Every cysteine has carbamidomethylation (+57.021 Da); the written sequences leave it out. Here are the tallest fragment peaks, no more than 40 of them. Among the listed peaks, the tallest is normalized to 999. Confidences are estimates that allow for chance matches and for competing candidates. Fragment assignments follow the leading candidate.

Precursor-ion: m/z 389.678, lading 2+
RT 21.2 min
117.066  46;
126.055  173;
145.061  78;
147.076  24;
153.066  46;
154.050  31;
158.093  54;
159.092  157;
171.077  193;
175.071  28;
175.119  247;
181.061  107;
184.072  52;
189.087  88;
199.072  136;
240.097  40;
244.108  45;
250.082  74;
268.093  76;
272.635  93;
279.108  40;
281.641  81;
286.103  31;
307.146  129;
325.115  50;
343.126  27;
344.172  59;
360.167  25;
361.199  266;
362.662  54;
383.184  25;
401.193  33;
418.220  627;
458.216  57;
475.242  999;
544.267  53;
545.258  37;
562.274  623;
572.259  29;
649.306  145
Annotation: 475.242 is y4 | 418.220 is y3 | 562.274 is y5 | 361.199 is y2 | 175.119 is y1 | 159.092 is imm. W | 649.306 is y6 | 199.072 is b2-H2O | 272.635 is y5-H2O++ | 189.087 is a2 | 281.641 is y5++ | 145.061 is int SG | 344.172 is y2-NH3 | 458.216 is y4-NH3 | 158.093 is y1-NH3 | 544.267 is y5-H2O | 117.066 is int SG-CO | 244.108 is int GW | 401.193 is y3-NH3 | 286.103 is b3-H2O | 175.071 is int SS | 343.126 is b4-H2O | 147.076 is int SS-CO
Match: ESSGGWR
Estimated confidence: 99%
Next best: -
Modifications: none | Elemental formula: C32H47N11O12 | Calculated monoisotopic mass: 777.3406 Da | Intensity explained: 77% | Source protein: Deoxyribonuclease-2-alpha (DNASE2, O00115) | Residues: 56-62 | Taxon: Homo sapiens | Precursor neutral mass: 777.341 Da | Order not fixed by the main ion series: none

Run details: The material is from Homo sapiens. Fragmentation used: HCD.